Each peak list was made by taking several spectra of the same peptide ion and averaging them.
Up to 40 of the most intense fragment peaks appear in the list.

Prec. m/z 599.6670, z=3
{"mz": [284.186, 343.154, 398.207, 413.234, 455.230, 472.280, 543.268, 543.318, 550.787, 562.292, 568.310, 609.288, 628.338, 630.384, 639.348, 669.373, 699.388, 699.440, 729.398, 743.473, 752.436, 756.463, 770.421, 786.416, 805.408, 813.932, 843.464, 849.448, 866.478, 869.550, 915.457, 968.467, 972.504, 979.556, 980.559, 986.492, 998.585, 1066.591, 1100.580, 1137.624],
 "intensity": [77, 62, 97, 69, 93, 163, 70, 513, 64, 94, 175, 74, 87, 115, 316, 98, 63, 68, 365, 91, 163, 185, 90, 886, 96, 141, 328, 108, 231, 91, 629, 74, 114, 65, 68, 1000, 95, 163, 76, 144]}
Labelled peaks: 398.207 = y3 +NHK, 455.230 = y4 +G, 568.310 = y5 +I, 639.348 = y6 +A, 752.436 = y7 +L, 866.478 = y8 +N, 979.556 = y9 +L, 1066.591 = y10 +S, 1137.624 = y11 +A, 669.373 = y13²⁺ +SL, 770.421 = y15²⁺ +TT, 813.932 = y16²⁺ +S, 849.448 = y17²⁺ +A, 805.408 = y16-NH3²⁺, 980.559 = y9 13C
Assignment: VASTTSLASLNLAIGNHK (confidence 99%)
Calculated mass: 1795.9792 Da | Stretches of unproven order: S6-L7, N16-K18

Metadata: Sample organism: Zea mays. The data were collected using CID fragmentation.